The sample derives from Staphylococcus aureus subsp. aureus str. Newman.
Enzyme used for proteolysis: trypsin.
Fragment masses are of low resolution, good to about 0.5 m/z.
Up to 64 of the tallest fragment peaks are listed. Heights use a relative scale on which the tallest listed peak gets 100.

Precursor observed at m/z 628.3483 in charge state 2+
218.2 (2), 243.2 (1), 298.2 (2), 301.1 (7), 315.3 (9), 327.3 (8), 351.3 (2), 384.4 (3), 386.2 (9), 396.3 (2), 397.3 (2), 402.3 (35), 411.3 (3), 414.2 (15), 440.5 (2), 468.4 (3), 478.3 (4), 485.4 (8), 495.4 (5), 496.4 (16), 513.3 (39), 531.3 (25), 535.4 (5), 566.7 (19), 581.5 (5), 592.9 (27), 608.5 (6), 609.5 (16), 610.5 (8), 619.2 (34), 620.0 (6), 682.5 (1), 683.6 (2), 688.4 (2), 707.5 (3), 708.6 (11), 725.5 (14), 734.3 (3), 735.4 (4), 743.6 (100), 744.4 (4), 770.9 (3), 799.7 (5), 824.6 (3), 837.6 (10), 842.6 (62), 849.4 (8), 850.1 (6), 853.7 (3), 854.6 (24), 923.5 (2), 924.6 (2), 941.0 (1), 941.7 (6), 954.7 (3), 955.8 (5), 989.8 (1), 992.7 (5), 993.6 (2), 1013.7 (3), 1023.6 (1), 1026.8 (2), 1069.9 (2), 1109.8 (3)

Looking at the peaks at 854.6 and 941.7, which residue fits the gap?
The interval measures 87.1 and matches serine (S), residue mass 87.0.

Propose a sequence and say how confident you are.
ADNLVIVESPAK (prob. 99%)

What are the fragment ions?
218.2 [y2] | 301.1 [b3] | 315.3 [y3] | 384.4 [y4-H2O] | 386.2 [a4] | 396.3 [b4-H2O] | 402.3 [y4] | 414.2 [b4] | 478.3 [y9++] | 485.4 [a5] | 495.4 [b5-H2O] | 496.4 [b5-NH3] | 513.3 [b5] | 531.3 [y5] | 535.4 [y10++] | 592.9 [y11++] | 608.5 [b6-H2O] | 609.5 [b6-NH3] | 610.5 [b6-NH3 isotope] | 619.2 [precursor-H2O++] | 707.5 [b7-H2O] | 708.6 [b7-NH3] | 725.5 [b7] | 743.6 [y7] | 744.4 [y7 isotope] | 824.6 [y8-H2O] | 837.6 [b8-NH3] | 842.6 [y8] | 854.6 [b8] | 923.5 [b9-H2O] | 924.6 [b9-NH3] | 941.7 [b9] | 955.8 [y9] | 1109.8 [b11]

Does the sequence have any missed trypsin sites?
None were missed.

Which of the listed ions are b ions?
b3, b4, b5, b7, b8, b9 and b11.